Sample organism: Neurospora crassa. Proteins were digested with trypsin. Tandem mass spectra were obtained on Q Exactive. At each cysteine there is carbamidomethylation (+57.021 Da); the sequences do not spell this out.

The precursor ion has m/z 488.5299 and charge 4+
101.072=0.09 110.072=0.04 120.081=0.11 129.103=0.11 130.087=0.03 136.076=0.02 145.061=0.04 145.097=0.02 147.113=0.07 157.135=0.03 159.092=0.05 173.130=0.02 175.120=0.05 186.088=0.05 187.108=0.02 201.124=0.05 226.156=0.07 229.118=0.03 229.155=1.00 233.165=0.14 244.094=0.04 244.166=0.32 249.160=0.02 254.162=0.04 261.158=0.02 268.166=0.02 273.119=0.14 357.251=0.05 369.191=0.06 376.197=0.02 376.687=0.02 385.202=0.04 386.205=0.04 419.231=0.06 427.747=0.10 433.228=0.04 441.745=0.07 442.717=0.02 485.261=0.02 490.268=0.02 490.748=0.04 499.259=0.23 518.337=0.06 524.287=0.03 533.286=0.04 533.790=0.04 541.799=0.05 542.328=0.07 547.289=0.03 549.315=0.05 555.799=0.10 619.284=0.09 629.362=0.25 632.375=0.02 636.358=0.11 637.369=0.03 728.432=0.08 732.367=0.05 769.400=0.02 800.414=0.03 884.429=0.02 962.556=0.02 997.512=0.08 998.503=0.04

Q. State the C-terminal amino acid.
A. Lysine (K).

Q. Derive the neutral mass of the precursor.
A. Result 1950.090 Da; calc: (m/z − 1.00728) × 4.

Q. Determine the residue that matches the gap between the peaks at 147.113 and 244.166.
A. The gap equals 97.053 and corresponds to proline (P), which has a residue mass of 97.053.

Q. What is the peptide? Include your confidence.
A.
  RPDKSNAIDLLVSGQLPK, probability 99%

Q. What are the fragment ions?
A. y2 = 244.166; y6 = 629.362; b9²⁺ = 499.259; int(SNA) = 273.119; y1-H2O = 129.103; b10²⁺ = 555.799; immonium Q = 101.072; b9 = 997.512; y7 = 728.432; y2-H2O = 226.156; y5 = 542.328; b8²⁺ = 441.745; y1 = 147.113; b3 = 369.191; y3 = 357.251; int(SNAI) = 386.205; b7²⁺ = 385.202; b8-NH3²⁺ = 433.228; b9-NH3²⁺ = 490.748; b2 = 254.162; y1-NH3 = 130.087; b10-NH3²⁺ = 547.289; b7-H2O²⁺ = 376.197; b7 = 769.400; b7-NH3²⁺ = 376.687

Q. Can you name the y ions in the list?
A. y1, y2, y3, y5, y6 and y7.

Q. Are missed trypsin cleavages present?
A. 1 left uncut: after K4.